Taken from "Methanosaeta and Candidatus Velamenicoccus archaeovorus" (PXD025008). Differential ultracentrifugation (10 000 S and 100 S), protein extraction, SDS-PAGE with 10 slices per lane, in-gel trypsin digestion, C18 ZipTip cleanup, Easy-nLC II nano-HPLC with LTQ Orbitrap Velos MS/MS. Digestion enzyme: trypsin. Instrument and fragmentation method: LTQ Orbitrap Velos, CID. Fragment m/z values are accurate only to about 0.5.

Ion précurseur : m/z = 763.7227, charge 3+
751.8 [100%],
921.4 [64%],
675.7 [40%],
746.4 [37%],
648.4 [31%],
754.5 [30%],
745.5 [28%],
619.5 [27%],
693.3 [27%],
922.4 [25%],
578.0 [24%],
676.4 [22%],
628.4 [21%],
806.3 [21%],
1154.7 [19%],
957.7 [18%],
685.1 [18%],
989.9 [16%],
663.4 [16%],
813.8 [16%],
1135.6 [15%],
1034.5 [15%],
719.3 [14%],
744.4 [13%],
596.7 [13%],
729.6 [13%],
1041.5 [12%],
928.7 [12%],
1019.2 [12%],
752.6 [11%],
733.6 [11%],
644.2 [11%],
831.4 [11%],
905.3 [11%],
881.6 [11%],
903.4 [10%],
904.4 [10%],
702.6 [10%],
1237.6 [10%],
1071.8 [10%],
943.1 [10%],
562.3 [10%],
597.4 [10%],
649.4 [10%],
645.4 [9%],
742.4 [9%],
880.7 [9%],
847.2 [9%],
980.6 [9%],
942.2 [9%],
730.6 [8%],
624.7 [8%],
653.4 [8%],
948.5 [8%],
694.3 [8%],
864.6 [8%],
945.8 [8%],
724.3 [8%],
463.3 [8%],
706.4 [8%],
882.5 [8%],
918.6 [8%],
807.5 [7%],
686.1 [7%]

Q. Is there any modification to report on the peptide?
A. Reportable modification: yes; oxidation on M5.

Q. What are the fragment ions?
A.
ion	m/z
y_4	463.3
y_6	693.3
y_7	806.3
y_8	921.4
y_9	1034.5
y_10	1135.6
y_16^2	864.6
b_5	562.3
b_6	663.4
b_8	831.4
b_10	1041.5
b_11	1154.7
b_11^2	578.0
b_12^2	628.4
b_13^2	685.1
b_18^2	957.7
y_8-H2O	903.4
b_13-H2O^2	675.7
b_14^2 or b_7-H2O	742.4
y_6 M+1	694.3
y_8 M+1	922.4

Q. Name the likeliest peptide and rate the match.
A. VSDIM(ox)TPAPLITIDLDDSTQK 99%